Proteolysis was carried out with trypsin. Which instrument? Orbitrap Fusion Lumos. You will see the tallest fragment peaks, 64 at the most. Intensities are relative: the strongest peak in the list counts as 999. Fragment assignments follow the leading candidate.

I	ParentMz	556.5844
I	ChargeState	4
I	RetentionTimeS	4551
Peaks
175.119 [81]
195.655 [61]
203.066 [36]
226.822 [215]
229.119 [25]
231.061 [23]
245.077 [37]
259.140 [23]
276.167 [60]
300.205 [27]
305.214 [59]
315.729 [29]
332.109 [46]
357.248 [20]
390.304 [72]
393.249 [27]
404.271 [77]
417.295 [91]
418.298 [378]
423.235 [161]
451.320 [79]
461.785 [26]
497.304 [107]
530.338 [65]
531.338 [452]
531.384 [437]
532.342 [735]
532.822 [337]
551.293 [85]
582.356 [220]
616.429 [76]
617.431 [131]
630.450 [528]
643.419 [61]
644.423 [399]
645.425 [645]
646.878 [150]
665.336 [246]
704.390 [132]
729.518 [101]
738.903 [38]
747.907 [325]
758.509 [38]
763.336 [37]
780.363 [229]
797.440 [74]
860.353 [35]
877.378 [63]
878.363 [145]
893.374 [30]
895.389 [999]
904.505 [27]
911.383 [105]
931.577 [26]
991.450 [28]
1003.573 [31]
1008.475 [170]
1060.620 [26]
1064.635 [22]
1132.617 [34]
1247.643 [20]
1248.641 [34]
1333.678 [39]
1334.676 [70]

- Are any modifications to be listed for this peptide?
  Yes, the peptide is modified: a TMTpro tag on the N-terminus and a TMTpro tag on K15.

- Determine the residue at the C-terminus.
  That is lysine (K).

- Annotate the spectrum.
  451.32,y1
404.27,y4(2+)
461.79,y5(2+)
497.30,y6(2+)
1064.64,y7
532.82,y7(2+)
582.36,y8(2+)
646.88,y9(2+)
704.39,y10(2+)
747.91,y11(2+)
797.44,y12(2+)
418.30,b1
531.38,b2
630.45,b3
729.52,b4
931.58,b6
1060.62,b7
738.90,y11-H2O(2+)
390.30,a1
332.11,internal SDE
305.21,intact tag

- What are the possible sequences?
  (+304.21)-IIVVSDEVAADTVRK(+304.21) (firm)

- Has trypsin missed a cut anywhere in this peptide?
  The number of missed sites is 1: after R14.

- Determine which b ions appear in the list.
  b1, b2, b3, b4, b6 and b7.

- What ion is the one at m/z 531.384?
  Ion b2 is the peak at m/z 531.384: the first 2 residues (II), charge 1+.

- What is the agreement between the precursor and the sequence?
  Since the calculated m/z is 556.5856, the error works out to -2.1 ppm.